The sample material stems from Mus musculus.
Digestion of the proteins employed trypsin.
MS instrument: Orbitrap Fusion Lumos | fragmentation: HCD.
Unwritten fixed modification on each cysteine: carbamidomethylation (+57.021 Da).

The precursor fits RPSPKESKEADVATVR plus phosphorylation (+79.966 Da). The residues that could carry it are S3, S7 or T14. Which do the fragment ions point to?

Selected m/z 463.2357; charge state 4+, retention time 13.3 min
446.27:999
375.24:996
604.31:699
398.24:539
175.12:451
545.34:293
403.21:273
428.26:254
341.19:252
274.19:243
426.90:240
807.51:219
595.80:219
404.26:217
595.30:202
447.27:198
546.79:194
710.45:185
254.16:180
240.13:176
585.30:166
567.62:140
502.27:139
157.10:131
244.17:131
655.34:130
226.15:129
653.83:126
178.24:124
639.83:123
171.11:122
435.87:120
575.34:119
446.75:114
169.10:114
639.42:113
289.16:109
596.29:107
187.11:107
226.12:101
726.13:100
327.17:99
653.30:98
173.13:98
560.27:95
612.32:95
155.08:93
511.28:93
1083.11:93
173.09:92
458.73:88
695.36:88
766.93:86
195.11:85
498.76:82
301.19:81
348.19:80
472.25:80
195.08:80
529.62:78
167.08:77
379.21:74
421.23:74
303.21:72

Modification site S7, peptide RPSPKES[Phospho]KEADVATVR. The signal assigned to b3 at 341.19 and b6^2 at 348.19 is compatible with S7 and not with S3. S7 fits y3 at 375.24, y4 at 446.27 and y5 at 545.34; the alternative, T14, fails to.

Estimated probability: 90%
Other contenders: RPS[Phospho]PKESKEADVATVR (5%)
Peak assignments, taking the likeliest candidate: AT-18 internal = 155.08, VA internal = 171.11, AT internal = 173.09, y1 = 175.12, PK internal = 226.15, b2 = 254.16, y2 = 274.19, b3 = 341.19, b6^2 = 348.19, y3 = 375.24, y4-18 = 428.26, b11^3 = 435.87, y4 = 446.27, b8-98^2 = 446.75, parent-18^4 = 458.73, y5 = 545.34, b10-98^2 = 546.79, b11-98^2 = 604.31, b11^2 = 653.30, b12-98^2 = 653.83